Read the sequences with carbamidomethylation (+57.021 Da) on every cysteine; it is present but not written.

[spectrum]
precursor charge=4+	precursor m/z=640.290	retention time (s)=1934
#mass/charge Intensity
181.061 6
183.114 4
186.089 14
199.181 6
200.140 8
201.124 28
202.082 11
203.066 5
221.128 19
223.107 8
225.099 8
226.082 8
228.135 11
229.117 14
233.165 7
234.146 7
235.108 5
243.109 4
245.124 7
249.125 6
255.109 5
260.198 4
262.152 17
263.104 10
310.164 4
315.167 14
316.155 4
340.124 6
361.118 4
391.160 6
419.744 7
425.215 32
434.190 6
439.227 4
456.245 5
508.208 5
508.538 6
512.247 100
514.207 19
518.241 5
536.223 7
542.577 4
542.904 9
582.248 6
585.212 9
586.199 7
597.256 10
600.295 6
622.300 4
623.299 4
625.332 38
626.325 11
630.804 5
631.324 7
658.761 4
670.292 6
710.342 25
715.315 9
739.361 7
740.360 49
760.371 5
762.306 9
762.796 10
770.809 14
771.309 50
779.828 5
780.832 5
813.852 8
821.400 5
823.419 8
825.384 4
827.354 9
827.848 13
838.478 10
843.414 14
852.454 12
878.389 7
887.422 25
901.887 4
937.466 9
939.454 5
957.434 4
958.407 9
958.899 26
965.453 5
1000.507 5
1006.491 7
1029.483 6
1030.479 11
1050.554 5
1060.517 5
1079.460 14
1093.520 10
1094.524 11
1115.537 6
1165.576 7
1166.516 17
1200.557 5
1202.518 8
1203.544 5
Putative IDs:
1. QNMNDMDKLEHSDIFDISYSR [90%]
Modifications: none
Monoisotopic mass: 2557.1213 Da
Explained intensity: 46%
Cleavages seen: 9 of 20
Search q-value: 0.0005
Neutral mass: 2557.131 Da
Peak labels:
* 183.114 = internal IS-18
* 201.124 = internal IS
* 203.066 = internal SD
* 225.099 = b_2-18
* 226.082 = b_2-17
* 235.108 = internal FD-28
* 243.109 = b_2
* 245.124 = y_2-17
* 262.152 = y_2
* 263.104 = internal FD
* 340.124 = internal HSD
* 361.118 = internal MND
* 425.215 = y_3
* 512.247 = y_4
* 585.212 = b_5-18
* 586.199 = b_5-17
* 625.332 = y_5
* 740.360 = y_6
* 770.809 = b_13-18^2
* 771.309 = b_13-17^2
* 827.354 = b_14-18^2
* 827.848 = b_14-17^2
* 887.422 = y_7
* 958.407 = b_16-18^2
* 958.899 = b_16-17^2
* 1000.507 = y_8
* 1115.537 = y_9
Another precursor seems to contribute: IDINIIYDDGK, charge 2, m/z 639.84; its peaks: b_2 229.117, y_4 434.190, b_4 456.245, y_5 597.256, y_6 710.342, y_7 823.419, y_8 937.466, y_9 1050.554, y_10 1165.576

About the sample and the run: Sample conditions: organism: Plasmodium falciparum; strain: NF54; extract: streptavidin pull-down of biotinylated proteins; method: nanoLC-MS/MS Orbitrap Exploris 480 DDA positive mode. Peptides were produced with trypsin as the protease. Frag. method: HCD.